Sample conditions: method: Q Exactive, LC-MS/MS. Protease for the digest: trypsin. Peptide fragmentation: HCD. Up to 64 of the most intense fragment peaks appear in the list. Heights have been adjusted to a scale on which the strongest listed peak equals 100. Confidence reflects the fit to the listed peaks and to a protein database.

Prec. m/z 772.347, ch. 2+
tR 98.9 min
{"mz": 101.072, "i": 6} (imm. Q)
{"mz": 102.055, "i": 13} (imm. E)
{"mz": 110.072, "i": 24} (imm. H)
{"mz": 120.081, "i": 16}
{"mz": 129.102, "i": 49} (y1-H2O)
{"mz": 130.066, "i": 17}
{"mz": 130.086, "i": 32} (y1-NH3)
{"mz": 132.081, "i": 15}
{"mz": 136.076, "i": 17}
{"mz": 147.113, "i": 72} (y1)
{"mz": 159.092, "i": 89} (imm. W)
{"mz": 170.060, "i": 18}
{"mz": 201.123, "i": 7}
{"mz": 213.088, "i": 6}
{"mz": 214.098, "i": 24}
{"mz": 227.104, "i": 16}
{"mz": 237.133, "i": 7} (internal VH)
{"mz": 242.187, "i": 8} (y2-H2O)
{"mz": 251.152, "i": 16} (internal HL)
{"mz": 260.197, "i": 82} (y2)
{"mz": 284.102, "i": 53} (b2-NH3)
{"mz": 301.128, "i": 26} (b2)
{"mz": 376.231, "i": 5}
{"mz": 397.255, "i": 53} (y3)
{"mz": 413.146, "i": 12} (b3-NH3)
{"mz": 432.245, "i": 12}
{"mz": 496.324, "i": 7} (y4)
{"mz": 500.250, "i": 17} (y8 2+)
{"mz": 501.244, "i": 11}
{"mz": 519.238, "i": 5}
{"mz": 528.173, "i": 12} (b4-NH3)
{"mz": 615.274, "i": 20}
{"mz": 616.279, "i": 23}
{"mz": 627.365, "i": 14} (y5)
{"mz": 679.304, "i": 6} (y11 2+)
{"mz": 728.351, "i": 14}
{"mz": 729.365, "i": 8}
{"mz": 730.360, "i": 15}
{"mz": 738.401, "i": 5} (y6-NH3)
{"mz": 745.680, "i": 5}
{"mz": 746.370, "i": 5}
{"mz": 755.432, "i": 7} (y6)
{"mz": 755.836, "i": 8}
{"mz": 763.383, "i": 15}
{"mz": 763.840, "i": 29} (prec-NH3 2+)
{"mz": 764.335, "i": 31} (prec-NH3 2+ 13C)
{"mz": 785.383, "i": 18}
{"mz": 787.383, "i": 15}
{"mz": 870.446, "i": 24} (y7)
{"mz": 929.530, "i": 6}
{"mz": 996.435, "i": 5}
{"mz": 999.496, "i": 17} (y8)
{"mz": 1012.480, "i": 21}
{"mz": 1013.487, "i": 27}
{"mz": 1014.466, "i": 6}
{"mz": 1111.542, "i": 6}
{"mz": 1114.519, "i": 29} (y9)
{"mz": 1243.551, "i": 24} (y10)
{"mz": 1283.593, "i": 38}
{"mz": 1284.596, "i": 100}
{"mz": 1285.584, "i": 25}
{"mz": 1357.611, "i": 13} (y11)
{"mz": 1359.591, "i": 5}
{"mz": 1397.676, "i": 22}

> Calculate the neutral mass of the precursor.
1542.679 Da [(m/z − 1.00728) × 2].

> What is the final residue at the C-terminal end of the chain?
Lysine, symbol K.

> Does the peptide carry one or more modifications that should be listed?
No modifications to list.

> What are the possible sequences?
WNEDEDQMVHLK, 0.99

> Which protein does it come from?
Dihydropyrimidine dehydrogenase [NADP(+)] (DPYD, Q12882), residues 419 to 430.

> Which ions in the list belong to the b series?
b2.

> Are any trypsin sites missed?
No missed cleavages.

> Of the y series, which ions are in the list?
y1, y2, y3, y4, y5, y6, y7, y8, y9, y10 and y11.